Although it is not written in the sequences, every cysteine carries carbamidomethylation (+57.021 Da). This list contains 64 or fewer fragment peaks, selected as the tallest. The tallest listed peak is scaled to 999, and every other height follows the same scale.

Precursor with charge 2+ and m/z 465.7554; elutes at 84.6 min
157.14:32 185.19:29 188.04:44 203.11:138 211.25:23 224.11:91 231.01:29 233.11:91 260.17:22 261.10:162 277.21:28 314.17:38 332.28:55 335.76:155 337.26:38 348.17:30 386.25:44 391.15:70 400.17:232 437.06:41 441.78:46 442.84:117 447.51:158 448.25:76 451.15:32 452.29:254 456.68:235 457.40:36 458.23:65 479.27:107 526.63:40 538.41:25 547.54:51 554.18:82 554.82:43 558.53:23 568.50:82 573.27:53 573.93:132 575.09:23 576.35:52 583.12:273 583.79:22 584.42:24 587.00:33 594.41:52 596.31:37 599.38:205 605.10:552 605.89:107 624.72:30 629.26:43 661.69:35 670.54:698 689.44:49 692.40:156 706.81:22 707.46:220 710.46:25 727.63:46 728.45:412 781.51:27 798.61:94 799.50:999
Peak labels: 203.11 is y2+ +AL, 332.28 is y3+ +E, 479.27 is y4+ +F, 594.41 is y5+ +D, 707.46 is y6+ +L, 224.11 is b2+ +SK[Label:13C(6)15N(2)], 337.26 is b3+ +L, 452.29 is b4+ +D, 599.38 is b5+ +F, 728.45 is b6+ +E, 799.50 is b7+ +A, 185.19 is y2-H2O+, 314.17 is y3-H2O+, 576.35 is y5-H2O+, 689.44 is y6-H2O+, 710.46 is b6-H2O+, 781.51 is b7-H2O+, 456.68 is precursor-H2O++
Candidate: SK[Label:13C(6)15N(2)]LDFEAL
Posterior probability: 0.99
Alternative assignments: n/a
Elemental formula: C36[13C]6H67N7[15N]2O14 | Error: +1.4 ppm | Matched intensity: 42% | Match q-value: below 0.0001 | Protein's organism: Staphylococcus aureus | Precursor neutral mass: 929.496 Da | Residues whose order the peaks leave open: S1-K2

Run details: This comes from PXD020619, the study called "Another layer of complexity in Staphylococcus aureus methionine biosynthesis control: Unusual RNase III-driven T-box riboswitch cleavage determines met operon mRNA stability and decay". The specimen is from Staphylococcus aureus subsp. aureus str. Newman. Protein digestion was performed with trypsin. Fragmentation | CID. Low-resolution MS/MS; allow 0.5 m/z on fragment masses.